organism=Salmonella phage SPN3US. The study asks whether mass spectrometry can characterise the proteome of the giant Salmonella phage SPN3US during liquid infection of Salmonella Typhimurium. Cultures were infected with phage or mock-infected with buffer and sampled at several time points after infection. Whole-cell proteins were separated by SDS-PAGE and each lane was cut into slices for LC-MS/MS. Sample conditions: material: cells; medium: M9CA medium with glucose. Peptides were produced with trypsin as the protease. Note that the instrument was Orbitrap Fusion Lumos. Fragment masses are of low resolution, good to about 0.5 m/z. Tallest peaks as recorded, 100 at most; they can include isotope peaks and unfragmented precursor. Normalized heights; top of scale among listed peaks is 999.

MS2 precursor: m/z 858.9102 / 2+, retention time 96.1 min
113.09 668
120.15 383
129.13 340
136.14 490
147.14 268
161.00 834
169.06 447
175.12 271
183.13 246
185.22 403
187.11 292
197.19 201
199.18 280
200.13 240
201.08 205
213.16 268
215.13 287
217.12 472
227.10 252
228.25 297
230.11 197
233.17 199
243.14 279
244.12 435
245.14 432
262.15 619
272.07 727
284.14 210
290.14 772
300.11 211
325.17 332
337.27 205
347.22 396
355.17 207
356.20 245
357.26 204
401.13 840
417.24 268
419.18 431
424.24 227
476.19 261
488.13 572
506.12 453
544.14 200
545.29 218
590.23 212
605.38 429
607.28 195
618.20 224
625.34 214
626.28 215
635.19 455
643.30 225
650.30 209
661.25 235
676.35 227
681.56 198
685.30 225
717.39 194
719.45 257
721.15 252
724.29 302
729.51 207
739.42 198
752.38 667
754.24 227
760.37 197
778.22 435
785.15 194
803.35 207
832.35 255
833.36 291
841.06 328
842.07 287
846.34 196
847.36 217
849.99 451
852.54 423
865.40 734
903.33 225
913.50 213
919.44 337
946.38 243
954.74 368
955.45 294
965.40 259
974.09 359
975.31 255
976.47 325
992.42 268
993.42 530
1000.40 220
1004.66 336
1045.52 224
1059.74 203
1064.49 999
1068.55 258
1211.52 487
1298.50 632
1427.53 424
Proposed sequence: [Carbamidomethyl]-MTESFAQLFEESLK, probability 0.70; or something else, probability 0.30
Fragment annotation: 120.15 is immonium F, 129.13 is y1-18, 147.14 is y1, 161.00 is a1, 243.14 is y2-17, 262.15 is a2, 272.07 is b2-18, 290.14 is b2, 347.22 is y3, 401.13 is b3-18, 419.18 is b3, 476.19 is y4, 488.13 is b4-18, 506.12 is b4, 605.38 is y5, 625.34 is a5, 635.19 is b5-18, 724.29 is b6, 752.38 is y6, 847.36 is y7-18, 849.99 is prec-18(2+), 865.40 is y7, 965.40 is b8, 993.42 is y8, 1064.49 is y9, 1211.52 is y10, 1298.50 is y11, 1427.53 is y12